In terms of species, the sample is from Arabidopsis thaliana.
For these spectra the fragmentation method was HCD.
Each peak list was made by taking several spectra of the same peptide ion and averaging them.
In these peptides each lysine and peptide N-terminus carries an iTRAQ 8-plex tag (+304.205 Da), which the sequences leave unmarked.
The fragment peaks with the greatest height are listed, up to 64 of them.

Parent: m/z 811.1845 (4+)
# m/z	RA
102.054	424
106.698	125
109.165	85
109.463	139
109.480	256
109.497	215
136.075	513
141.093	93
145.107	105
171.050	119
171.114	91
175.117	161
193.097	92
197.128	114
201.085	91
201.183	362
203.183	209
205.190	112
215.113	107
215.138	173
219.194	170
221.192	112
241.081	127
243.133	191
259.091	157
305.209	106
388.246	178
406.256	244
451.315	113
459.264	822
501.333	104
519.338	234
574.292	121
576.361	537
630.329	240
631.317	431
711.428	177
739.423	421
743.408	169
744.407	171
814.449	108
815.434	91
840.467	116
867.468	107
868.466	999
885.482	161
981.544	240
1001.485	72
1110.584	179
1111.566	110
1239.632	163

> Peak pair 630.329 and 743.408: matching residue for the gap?
The gap equals 113.079 and corresponds to leucine or isoleucine (L/I), which has a residue mass of 113.084.

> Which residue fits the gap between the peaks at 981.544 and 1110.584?
The match is glutamate (E): gap 129.040, residue mass 129.043.

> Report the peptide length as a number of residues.
Residue count: 25.

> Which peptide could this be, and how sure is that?
TLGYELEEIAEQEKDAALGNGGLGR (0.99)

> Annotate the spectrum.
102.054 imm(E), 136.075 imm(Y), 171.114 internal LG, 175.117 y1, 201.085 internal AE, 215.113 y2-NH3, 215.138 internal EL-CO, 241.081 internal EE-H2O, 243.133 internal EL, 259.091 internal EE, 305.209 intact tag, 406.256 b1, 459.264 y5, 501.333 b2-H2O, 519.338 b2, 576.361 b3, 630.329 y7, 711.428 a4, 739.423 b4, 743.408 y8, 814.449 y9, 840.467 a5, 868.466 b5, 885.482 y10, 981.544 b6, 1110.584 b7, 1239.632 b8